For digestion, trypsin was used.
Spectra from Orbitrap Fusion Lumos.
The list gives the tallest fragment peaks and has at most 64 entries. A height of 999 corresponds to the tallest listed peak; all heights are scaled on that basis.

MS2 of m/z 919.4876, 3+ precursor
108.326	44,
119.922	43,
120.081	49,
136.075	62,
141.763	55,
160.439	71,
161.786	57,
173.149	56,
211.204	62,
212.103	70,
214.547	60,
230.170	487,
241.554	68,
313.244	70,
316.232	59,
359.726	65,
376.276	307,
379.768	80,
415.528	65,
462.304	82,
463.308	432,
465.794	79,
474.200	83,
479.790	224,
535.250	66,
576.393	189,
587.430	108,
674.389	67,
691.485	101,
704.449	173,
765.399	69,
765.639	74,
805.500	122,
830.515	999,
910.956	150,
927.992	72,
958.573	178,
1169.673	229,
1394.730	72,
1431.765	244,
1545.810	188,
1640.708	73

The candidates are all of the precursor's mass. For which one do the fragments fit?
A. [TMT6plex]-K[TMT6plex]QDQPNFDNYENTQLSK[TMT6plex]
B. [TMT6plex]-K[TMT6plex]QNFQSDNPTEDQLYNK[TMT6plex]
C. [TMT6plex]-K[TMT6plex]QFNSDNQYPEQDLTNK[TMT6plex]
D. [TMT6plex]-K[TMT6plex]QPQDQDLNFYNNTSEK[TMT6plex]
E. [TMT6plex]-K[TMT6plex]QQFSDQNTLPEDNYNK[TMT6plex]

Select A ([TMT6plex]-K[TMT6plex]QDQPNFDNYENTQLSK[TMT6plex]).

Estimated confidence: 0.99
Peak identities: imm. F = 120.081; imm. Y = 136.075; internal PN = 212.103; tag ion = 230.170; y1 = 376.276; y2 = 463.308; internal PNFD = 474.200; b4^2 = 479.790; y3 = 576.393; b1 = 587.430; y4 = 704.449; y5 = 805.500; b3 = 830.515; b11-NH3^2 = 910.956; b4 = 958.573; b6 = 1169.673; b8 = 1431.765; b9 = 1545.810